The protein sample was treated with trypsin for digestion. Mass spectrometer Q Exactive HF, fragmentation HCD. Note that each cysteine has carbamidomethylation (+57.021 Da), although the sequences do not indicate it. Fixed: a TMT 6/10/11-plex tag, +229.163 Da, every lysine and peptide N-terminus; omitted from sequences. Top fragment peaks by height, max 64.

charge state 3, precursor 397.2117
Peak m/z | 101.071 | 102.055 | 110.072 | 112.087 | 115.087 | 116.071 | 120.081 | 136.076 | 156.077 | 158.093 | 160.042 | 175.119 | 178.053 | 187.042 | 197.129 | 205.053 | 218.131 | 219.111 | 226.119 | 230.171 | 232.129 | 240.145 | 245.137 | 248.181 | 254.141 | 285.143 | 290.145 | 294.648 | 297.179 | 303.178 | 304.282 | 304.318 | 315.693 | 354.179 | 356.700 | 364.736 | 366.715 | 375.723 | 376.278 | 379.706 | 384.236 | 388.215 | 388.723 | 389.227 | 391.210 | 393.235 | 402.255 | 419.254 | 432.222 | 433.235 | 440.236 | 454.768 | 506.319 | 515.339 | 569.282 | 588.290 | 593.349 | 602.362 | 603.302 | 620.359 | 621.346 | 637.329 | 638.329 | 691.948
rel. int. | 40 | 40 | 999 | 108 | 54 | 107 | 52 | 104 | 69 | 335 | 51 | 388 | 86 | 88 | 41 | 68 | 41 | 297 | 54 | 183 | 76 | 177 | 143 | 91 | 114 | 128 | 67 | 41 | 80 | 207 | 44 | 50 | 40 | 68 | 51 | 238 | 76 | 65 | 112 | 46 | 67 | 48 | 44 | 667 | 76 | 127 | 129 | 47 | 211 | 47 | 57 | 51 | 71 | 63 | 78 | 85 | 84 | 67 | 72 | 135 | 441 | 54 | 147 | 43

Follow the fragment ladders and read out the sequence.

The precursor sits at m/z 397.2117 with charge 3+, so the neutral mass is 1188.613 Da.

y-ion series, C-terminus onward, starting at 19.018 (water plus a proton):
y1 175.119: +156.101 = R
y2 303.178: +128.059 = Q
y3 432.222: +129.044 = E
y4 569.282: +137.060 = H
Intact peptide (MH+) less the final y ion: 620.34 = residues not identified by this step

Stepping through the b ions from the N-terminus, beginning from a proton (1.007):
b1 393.235: +392.228 = Y with the terminal +229.16
b2 506.319: +113.084 = L/I
b3 621.346: +115.027 = D

The peptide in the match is YLDHEQR, at 1188.609 Da by calculation. The steps do not tell L from I, so the letters chosen there are not shown by the ladders.

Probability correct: 99%
Identified fragments: immonium Q (101.071) | immonium E (102.055) | immonium H (110.072) | immonium R-NH3 (112.087) | immonium Y (136.076) | y(1)-NH3 (158.093) | y(1) (175.119) | intact tag (230.171) | y(4) 2+ (285.143) | y(2) (303.178) | b(4) 2+ (379.706) | p-H2O 3+ (391.210) | b(1) (393.235) | y(3) (432.222) | b(2) (506.319) | y(4) (569.282) | a(3) (593.349) | b(3) (621.346)